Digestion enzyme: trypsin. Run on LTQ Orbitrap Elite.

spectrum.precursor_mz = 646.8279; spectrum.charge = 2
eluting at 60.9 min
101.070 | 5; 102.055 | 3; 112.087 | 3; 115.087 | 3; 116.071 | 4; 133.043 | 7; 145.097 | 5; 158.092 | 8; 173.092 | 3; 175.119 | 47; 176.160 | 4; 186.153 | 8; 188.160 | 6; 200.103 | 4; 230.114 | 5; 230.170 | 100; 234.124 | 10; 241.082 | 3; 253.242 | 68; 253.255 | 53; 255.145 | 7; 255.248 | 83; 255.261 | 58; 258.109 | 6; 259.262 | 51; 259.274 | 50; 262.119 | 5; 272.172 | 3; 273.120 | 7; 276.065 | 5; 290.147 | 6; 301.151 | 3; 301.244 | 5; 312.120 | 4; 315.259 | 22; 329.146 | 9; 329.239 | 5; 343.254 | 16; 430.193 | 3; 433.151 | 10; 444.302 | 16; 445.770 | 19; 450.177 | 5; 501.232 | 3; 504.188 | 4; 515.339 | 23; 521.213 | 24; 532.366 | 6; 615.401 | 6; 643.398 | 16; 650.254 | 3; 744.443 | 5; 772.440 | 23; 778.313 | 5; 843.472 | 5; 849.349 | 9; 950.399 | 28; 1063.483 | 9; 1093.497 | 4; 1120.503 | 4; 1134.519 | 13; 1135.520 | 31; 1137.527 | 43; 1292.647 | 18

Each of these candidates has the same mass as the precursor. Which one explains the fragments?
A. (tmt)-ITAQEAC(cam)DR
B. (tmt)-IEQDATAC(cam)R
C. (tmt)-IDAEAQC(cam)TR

Result: A, (tmt)-ITAQEAC(cam)DR. Count the b and y ions that match: 14 for A, 3 for B and 3 for C.

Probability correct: 99%
Peak annotations: 101.070 (Imm-Q), 102.055 (Imm-E), 112.087 (Imm-R-NH3), 133.043 (Imm-C(cam)), 158.092 (y1-NH3), 175.119 (y1), 230.170 (tag ion), 273.120 (y2-NH3), 290.147 (y2), 301.151 (internal TAQ), 315.259 (a1), 329.146 (internal AQE), 343.254 (b1), 430.193 (internal TAQE), 433.151 (y3-NH3), 444.302 (b2), 450.177 (y3), 504.188 (y4-NH3), 515.339 (b3), 521.213 (y4), 615.401 (a4), 643.398 (b4), 650.254 (y5), 744.443 (a5), 772.440 (b5), 778.313 (y6), 843.472 (b6), 849.349 (y7), 950.399 (y8), 1292.647 (prec)